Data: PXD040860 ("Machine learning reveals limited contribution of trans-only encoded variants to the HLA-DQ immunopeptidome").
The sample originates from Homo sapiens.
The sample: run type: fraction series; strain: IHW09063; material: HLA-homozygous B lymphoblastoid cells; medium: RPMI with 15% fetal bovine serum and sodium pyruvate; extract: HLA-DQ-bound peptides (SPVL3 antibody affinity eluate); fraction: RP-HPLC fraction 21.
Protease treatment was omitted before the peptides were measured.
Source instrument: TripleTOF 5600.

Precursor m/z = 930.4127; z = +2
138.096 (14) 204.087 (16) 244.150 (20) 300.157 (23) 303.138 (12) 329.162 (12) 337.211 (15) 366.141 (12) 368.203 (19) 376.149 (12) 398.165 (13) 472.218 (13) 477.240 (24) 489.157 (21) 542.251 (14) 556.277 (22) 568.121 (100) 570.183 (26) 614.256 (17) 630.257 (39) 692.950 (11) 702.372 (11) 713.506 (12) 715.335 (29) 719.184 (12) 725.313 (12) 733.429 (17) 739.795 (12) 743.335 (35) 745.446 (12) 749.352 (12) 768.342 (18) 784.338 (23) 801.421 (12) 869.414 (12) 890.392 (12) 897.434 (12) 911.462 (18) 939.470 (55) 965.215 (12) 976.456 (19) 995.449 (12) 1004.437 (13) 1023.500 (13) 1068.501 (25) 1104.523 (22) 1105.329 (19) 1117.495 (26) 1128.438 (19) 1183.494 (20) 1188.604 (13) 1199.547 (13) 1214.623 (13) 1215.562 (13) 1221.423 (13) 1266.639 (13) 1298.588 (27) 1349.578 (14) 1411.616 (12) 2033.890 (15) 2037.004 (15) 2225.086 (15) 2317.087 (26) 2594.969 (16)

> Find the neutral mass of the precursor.
1858.811 Da, calculated as (m/z − 1.00728) × 2.

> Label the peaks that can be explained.
y10 = 1117.495 | b3 = 329.162 | b6 = 630.257 | b7 = 743.335 | b9 = 939.470 | b10 = 1068.501 | b11 = 1183.494 | b12 = 1298.588 | b13 = 1411.616 | b7-18 = 725.313 | a7 = 715.335 | a9 = 911.462 | internal-GEL = 300.157

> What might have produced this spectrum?
DGRDGELPVEDDIDLSD (confidence 0.99)